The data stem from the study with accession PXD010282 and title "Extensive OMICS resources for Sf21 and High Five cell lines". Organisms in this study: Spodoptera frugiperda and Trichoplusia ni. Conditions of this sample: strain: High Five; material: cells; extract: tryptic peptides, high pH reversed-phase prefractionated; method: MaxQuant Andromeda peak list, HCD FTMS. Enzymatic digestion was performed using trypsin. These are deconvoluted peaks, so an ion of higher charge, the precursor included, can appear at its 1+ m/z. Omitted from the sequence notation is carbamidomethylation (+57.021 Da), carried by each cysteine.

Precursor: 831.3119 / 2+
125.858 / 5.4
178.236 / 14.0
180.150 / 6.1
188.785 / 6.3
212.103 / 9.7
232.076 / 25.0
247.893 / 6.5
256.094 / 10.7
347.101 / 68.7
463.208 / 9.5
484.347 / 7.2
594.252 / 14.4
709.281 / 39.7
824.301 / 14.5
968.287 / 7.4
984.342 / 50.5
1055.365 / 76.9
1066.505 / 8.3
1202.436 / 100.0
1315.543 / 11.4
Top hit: ACDIFACN[Deamidated]DMCQR
Match probability: 99%
Modified residues: deamidation on N8
Molecular formula: C64H100N20O24S4
Theoretical neutral mass: 1660.6102 Da
Precursor error: -0.6 ppm
Explained intensity: 83%
Bond coverage: 9 of 12
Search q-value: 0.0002
Taxon: Trichoplusia ni
Measured neutral mass: 1660.609 Da
Residues whose order the peaks leave open: A1-C2, C11-R13
Peak labels: 463.208 (y(3)), 594.252 (y(4)), 709.281 (y(5)), 824.301 (y(6)), 984.342 (y(7)), 1055.365 (y(8)), 1202.436 (y(9)), 1315.543 (y(10)), 232.076 (b(2)), 347.101 (b(3))